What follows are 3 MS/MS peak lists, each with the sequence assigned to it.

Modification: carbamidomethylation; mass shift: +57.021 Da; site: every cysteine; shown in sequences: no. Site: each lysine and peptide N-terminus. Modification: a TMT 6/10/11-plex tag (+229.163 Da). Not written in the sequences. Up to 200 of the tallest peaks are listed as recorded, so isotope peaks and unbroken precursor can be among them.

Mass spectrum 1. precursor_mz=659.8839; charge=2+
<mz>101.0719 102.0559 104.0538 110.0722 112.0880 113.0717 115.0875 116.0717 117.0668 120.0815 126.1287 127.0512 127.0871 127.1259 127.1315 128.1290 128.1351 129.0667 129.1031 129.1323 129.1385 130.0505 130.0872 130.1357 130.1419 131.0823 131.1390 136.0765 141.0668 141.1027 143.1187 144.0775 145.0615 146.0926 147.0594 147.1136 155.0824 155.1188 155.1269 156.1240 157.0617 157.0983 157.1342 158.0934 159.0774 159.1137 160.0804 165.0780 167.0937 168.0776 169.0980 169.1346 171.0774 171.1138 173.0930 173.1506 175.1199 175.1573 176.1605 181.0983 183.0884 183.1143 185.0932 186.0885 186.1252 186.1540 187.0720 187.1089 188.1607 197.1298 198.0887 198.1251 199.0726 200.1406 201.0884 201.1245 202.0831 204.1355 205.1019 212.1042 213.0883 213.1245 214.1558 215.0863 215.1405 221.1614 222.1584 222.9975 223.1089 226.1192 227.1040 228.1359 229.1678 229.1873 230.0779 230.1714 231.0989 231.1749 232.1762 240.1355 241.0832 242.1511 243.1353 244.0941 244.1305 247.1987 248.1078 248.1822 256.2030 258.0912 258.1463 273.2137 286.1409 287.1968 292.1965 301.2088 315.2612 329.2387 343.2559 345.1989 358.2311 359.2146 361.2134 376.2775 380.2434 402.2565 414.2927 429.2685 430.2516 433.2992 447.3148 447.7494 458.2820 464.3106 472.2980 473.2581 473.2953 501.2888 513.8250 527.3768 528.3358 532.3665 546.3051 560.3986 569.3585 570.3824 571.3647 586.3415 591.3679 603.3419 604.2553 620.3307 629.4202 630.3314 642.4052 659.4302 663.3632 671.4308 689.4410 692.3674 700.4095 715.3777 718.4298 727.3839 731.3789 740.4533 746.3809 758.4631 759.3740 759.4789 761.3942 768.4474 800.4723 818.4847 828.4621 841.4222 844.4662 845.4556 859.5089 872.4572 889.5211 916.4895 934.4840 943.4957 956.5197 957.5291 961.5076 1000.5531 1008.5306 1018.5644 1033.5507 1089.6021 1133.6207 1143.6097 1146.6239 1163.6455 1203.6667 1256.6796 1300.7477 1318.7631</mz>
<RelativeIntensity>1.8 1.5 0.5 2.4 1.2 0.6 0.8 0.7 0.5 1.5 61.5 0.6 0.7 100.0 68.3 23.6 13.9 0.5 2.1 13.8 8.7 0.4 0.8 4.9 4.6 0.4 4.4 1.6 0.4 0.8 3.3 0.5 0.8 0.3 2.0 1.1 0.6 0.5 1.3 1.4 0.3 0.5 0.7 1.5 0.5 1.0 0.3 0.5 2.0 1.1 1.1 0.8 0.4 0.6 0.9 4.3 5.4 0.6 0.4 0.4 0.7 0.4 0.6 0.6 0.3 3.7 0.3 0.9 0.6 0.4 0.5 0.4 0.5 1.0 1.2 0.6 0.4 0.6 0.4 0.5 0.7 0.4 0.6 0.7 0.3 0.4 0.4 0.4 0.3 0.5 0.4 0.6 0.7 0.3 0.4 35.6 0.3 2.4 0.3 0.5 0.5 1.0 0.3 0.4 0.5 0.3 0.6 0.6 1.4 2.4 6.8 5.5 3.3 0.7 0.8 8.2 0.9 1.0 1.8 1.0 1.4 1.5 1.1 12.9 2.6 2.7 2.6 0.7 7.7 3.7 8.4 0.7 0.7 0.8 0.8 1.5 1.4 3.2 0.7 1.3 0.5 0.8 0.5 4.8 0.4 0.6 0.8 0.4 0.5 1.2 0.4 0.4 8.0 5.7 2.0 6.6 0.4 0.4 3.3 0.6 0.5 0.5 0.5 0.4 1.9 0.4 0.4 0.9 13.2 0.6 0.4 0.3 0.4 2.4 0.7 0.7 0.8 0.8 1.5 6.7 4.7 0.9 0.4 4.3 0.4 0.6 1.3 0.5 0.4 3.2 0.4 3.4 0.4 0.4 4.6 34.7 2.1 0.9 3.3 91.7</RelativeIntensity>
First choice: AQ[+0.9840]AEEIAK (very strong)
Peaks accounted for: reporter ion = 127.1259; parent = 1318.7631; reporter ion = 127.1315; reporter ion = 126.1287; cleaved tag = 230.1714; reporter ion = 128.1290; reporter ion = 128.1351; reporter ion = 129.1323; b5 = 759.3740; y1 = 376.2775; reporter ion = 129.1385; y2 = 447.3148; b1 = 301.2088; b2 = 430.2516; b6 = 872.4572; b4 = 630.3314; a1 = 273.2137; reporter ion = 130.1357; y3 = 560.3986; y6 = 889.5211; reporter ion = 130.1419; reporter ion = 131.1390; b7 = 943.4957; y4 = 689.4410; b3 = 501.2888; y7 = 1018.5644; a2 = 402.2565; y5 = 818.4847; cleaved tag M+1 = 231.1749; a5 = 731.3789; immonium E = 102.0559; a3 = 473.2953; a6 = 844.4662; y7-H2O = 1000.5531; y4-H2O = 671.4308; y5-H2O = 800.4723; cleaved tag M+2 = 232.1762

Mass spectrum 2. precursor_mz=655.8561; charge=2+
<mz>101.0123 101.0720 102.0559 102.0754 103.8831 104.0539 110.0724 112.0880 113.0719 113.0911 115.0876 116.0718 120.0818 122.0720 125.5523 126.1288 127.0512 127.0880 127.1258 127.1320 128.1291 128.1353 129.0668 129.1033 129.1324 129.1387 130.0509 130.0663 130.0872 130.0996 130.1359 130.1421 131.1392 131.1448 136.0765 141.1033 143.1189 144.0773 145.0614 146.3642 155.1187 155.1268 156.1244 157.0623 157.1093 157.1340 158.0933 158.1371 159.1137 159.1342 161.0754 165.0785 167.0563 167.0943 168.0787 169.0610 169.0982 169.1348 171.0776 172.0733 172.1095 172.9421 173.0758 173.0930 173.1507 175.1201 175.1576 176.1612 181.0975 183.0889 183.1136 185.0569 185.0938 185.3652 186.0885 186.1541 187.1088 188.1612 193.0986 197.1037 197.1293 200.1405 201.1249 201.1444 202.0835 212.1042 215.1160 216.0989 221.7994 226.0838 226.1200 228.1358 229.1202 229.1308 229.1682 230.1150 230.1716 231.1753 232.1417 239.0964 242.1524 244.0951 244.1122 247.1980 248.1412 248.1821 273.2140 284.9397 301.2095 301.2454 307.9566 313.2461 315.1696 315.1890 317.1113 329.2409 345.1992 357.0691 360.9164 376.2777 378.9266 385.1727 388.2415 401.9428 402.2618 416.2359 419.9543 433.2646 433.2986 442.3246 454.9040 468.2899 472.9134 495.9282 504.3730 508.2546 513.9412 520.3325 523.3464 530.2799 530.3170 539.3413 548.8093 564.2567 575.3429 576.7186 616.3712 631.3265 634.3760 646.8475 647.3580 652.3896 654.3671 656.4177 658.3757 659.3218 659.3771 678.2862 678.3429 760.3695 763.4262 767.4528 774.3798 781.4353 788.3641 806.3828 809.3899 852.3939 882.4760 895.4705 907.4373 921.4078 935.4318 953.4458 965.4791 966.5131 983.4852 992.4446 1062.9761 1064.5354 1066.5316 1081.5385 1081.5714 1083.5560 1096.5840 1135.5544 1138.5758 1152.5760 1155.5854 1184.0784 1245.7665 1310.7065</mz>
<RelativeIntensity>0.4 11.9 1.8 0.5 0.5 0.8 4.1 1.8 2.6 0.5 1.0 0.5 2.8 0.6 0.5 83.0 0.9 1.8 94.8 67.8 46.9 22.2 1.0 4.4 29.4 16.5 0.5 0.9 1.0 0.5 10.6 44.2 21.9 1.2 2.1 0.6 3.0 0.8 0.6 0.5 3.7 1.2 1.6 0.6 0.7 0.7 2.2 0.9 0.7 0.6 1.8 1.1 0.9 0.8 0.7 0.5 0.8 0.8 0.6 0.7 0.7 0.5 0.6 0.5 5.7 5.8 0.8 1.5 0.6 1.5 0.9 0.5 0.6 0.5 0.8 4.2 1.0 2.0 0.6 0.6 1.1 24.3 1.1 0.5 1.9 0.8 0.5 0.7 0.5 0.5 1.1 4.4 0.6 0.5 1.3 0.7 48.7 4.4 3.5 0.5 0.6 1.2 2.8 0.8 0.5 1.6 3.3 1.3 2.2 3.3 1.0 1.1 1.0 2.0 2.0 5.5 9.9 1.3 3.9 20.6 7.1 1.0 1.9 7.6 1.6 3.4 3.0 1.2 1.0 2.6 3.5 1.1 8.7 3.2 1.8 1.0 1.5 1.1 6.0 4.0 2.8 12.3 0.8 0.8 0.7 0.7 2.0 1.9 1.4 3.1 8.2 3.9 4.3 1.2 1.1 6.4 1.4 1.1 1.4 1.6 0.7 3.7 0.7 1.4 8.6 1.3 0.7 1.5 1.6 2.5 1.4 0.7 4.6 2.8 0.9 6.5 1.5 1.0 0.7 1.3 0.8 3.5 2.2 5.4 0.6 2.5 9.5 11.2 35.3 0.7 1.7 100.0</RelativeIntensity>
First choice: DANEQ[+0.9840]FK (very strong)
Peaks accounted for: parent = 1310.7065; reporter ion = 127.1258; reporter ion = 126.1288; reporter ion = 127.1320; cleaved tag = 230.1716; reporter ion = 128.1291; reporter ion = 130.1421; reporter ion = 129.1324; reporter ion = 128.1353; reporter ion = 131.1392; y1 = 376.2777; reporter ion = 129.1387; reporter ion = 130.1359; b1 = 345.1992; b5 = 788.3641; y6 = 966.5131; b4 = 659.3218; y2 = 523.3464; b6 = 935.4318; cleaved tag M+1 = 231.1753; b3 = 530.2799; y3 = 652.3896; b2 = 416.2359; parent-H2O 2+ = 646.8475; immonium F = 120.0818; y5 = 895.4705; a4 = 631.3265; a2 = 388.2415; immonium E = 102.0559; a5 = 760.3695; y4 = 781.4353; y3-H2O = 634.3760; a6 = 907.4373; reporter ion = 131.1448; y4-H2O = 763.4262

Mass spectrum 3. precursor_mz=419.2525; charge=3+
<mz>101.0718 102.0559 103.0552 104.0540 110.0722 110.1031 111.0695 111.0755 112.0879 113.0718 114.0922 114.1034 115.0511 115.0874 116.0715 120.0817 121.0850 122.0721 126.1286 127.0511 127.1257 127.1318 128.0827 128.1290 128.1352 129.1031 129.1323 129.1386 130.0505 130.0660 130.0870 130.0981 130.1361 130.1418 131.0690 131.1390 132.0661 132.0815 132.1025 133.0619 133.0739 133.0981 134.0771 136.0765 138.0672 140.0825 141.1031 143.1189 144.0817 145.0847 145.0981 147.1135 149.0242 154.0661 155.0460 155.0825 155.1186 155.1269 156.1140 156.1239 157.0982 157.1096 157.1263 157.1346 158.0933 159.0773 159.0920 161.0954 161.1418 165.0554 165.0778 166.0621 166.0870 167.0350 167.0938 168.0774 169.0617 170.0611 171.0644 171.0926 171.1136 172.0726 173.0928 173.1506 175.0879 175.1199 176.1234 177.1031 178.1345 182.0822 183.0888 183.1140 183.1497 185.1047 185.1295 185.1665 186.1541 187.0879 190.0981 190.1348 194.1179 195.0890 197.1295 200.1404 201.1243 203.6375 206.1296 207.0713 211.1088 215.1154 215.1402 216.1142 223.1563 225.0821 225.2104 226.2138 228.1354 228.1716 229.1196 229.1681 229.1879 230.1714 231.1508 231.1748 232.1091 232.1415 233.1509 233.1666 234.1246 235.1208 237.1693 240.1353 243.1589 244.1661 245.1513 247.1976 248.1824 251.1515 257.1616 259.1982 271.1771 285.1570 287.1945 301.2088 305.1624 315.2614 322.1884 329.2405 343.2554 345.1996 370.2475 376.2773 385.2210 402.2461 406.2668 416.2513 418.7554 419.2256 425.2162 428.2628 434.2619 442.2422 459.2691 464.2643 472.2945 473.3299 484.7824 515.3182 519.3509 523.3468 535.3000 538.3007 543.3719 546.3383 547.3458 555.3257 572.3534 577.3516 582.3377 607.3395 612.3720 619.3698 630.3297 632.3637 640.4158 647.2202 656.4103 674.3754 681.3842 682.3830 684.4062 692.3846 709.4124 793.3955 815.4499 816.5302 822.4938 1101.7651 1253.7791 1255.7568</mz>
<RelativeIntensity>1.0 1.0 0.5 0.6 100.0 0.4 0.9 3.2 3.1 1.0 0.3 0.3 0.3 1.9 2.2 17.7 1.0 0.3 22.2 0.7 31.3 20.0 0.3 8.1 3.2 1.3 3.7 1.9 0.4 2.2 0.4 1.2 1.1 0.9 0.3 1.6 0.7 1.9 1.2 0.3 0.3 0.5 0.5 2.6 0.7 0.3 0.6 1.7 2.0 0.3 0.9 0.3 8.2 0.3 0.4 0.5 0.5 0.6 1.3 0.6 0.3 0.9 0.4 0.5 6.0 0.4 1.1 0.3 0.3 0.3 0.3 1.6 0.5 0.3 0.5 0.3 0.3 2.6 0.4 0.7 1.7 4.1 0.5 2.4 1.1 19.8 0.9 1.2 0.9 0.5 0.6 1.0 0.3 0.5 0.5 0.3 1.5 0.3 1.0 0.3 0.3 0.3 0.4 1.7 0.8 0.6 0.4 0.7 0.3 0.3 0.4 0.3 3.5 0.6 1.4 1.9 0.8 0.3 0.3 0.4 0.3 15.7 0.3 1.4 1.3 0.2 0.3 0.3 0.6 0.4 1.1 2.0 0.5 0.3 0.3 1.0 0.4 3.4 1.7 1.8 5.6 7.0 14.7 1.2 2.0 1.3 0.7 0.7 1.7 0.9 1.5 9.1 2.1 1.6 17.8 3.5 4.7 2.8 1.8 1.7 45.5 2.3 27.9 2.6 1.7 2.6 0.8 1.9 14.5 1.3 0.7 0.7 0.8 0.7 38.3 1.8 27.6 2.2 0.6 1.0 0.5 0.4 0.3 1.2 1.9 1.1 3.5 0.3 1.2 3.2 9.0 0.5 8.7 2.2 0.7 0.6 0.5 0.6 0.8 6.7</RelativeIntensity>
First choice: GFIHLGNIR (very strong)
Peaks accounted for: immonium H = 110.0722; b2 = 434.2619; b3 = 547.3458; reporter ion = 127.1257; y4 = 459.2691; y5 = 572.3534; reporter ion = 126.1286; reporter ion = 127.1318; y1 = 175.1199; a2 = 406.2668; immonium F = 120.0817; cleaved tag = 230.1714; b1 = 287.1945; a3 = 519.3509; b4 = 684.4062; y6 = 709.4124; reporter ion = 128.1290; int. LGN = 285.1570; parent = 1255.7568; y1-NH3 = 158.0933; y2-NH3 = 271.1771; int. GN = 172.0726; reporter ion = 129.1323; a4 = 656.4103; int. IH-CO = 223.1563; b2-H2O = 416.2513; int. IH = 251.1515; immonium H M+1 = 111.0755; reporter ion = 128.1352; immonium R-NH3 = 112.0879; y4-NH3 = 442.2422; y3-NH3 = 385.2210; reporter ion = 129.1386; a1 = 259.1982; y5-NH3 = 555.3257; int. LG-CO = 143.1189; int. NI-CO = 200.1404; int. LG = 171.1136; reporter ion = 131.1390; y3 = 402.2461; cleaved tag M+1 = 231.1748; reporter ion = 130.1361; immonium F M+1 = 121.0850; reporter ion = 130.1418; y1-H2O = 157.1096; y1 M+1 = 176.1234; int. NI = 228.1354; b7 2+ = 484.7824; y7 = 822.4938; y6-NH3 = 692.3846

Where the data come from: The sample material stems from Cupriavidus necator H16. Proteolysis: trypsin. MS instrument: Q Exactive. Note that fragments of known charge are reported as if singly charged.